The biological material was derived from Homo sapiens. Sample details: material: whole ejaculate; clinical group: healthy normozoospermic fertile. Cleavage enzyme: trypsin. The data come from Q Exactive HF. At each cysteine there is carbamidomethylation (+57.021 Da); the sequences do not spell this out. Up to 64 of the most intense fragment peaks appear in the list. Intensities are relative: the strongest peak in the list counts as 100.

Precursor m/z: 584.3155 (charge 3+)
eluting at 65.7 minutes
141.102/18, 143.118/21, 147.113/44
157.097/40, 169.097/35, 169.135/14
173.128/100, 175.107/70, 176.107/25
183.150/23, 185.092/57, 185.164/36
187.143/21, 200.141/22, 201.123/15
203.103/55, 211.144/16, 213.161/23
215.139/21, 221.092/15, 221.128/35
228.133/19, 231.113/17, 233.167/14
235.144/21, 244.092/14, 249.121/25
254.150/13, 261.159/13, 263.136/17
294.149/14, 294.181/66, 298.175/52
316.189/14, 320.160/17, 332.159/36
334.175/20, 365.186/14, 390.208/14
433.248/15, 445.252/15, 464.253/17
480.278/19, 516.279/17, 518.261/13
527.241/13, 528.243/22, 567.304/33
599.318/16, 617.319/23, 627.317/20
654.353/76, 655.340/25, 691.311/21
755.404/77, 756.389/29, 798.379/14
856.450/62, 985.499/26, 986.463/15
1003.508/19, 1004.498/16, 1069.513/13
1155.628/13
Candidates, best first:
1) TTLVYGIFTTSSSVFK | almost certain
Modified residues: none
Molecular formula: C82H127N17O25
Theoretical neutral mass: 1749.9189 Da
Error: +3.3 ppm
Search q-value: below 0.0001
Species: Homo sapiens
Neutral mass: 1749.925 Da
Stretches of unproven order: V4-I7, S13-V14
Peak identities: 147.113 y1, 294.181 y2, 480.278 y4, 567.304 y5, 654.353 y6, 755.404 y7, 856.450 y8, 1003.508 y9, 203.103 b2, 316.189 b3, 985.499 y9-H2O, 185.092 b2-H2O, 298.175 b3-H2O, 617.319 b6-H2O, 175.107 a2, 320.160 int(VYG), 334.175 int(YGI), 433.248 int(LVYG)